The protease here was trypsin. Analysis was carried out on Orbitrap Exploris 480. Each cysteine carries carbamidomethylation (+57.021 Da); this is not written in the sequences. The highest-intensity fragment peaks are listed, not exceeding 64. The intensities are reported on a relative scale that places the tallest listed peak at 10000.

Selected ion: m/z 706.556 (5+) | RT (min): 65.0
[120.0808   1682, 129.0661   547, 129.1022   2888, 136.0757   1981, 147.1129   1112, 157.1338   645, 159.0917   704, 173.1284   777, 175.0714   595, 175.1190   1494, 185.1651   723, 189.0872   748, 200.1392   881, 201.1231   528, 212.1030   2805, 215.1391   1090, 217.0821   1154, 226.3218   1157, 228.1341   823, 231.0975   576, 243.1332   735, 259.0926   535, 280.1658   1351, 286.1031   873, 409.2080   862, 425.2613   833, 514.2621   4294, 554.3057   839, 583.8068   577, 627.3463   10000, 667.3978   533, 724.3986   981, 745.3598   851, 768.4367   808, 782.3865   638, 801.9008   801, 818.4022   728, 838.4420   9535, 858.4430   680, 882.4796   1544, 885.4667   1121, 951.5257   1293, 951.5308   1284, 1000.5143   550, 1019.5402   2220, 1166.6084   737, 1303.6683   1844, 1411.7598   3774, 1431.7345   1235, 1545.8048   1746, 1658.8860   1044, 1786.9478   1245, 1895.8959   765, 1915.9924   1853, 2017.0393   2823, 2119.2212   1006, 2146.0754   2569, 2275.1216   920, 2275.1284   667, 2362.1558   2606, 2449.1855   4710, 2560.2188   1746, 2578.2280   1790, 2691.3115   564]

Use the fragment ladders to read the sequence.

Precursor (5+) at m/z 706.556: neutral mass 3527.744 Da.

y series read C-terminus first; origin at water plus a proton (19.018):
y1 175.1190: +156.1012 = R
y3 425.2613: +250.1423 = a gap that fits H + L/I (order open)
y4 554.3057: +129.0444 = E
y6 768.4367: +214.1310 = a gap that fits L/I + T (order open)
y7 882.4796: +114.0429 = N
y8 1019.5402: +137.0606 = H
y9 1166.6084: +147.0682 = F
y10 1303.6683: +137.0599 = H
y12 1545.8048: +242.1365 = a gap that fits E + L/I, or K + N (order open)
y13 1658.8860: +113.0812 = L/I
y14 1786.9478: +128.0618 = Q
y15 1915.9924: +129.0446 = E
y16 2017.0393: +101.0469 = T
y17 2146.0754: +129.0361 = E
y18 2275.1216: +129.0462 = E
y19 2362.1558: +87.0342 = S
y20 2449.1855: +87.0297 = S
y21 2578.2280: +129.0425 = E
y22 2691.3115: +113.0835 = L/I
From the last y ion up to MH+: 837.44 = residues left unassigned

We read the b series from the N-terminus, starting from a proton (1.007):
b ion 514.2621: +513.2548 = residues left unassigned
b ion 627.3463: +113.0842 = L/I
b ion 724.3986: +97.0523 = P
b ion 838.4420: +114.0434 = N
b ion 951.5257: +113.0837 = L/I

Partial sequence: {513.2548}LPNLESSEETEQL{242.1365}HFHN{214.1310}E{250.1423}R. L stands for leucine or isoleucine, which have the same mass.

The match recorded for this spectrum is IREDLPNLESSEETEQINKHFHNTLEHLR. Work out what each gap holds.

The gap of 513.2548 is IRED, calculated 513.255.
The gap of 242.1365 is NK, calculated 242.138.
The gap of 214.1310 is TL, calculated 214.132.
The gap of 250.1423 is HL, calculated 250.143.
Whole peptide: calculated 3527.739 Da, measured 3527.744.

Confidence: very high, 99%
Fragment assignments: 120.08 -> imm(F) | 175.07 -> internal-SS | 175.12 -> y1 | 189.09 -> internal-ES-CO | 200.14 -> internal-NL-CO | 212.10 -> internal-PN | 215.14 -> internal-TL | 217.08 -> internal-ES | 228.13 -> internal-NL | 231.10 -> internal-ET | 243.13 -> internal-LE | 259.09 -> internal-EE | 425.26 -> y3 | 514.26 -> b4 | 554.31 -> y4 | 583.81 -> y9²⁺ | 627.35 -> b5 | 724.40 -> b6 | 768.44 -> y6 | 838.44 -> b7 | 882.48 -> y7 | 885.47 -> y14-NH3²⁺ | 951.53 -> b8 | 1000.51 -> y16-NH3²⁺ | 1019.54 -> y8 | 1166.61 -> y9 | 1303.67 -> y10 | 1545.80 -> y12 | 1658.89 -> y13 | 1786.95 -> y14 | 1915.99 -> y15 | 2017.04 -> y16 | 2146.08 -> y17 | 2275.12 -> y18 | 2362.16 -> y19 | 2449.19 -> y20 | 2560.22 -> y21-H2O | 2578.23 -> y21 | 2691.31 -> y22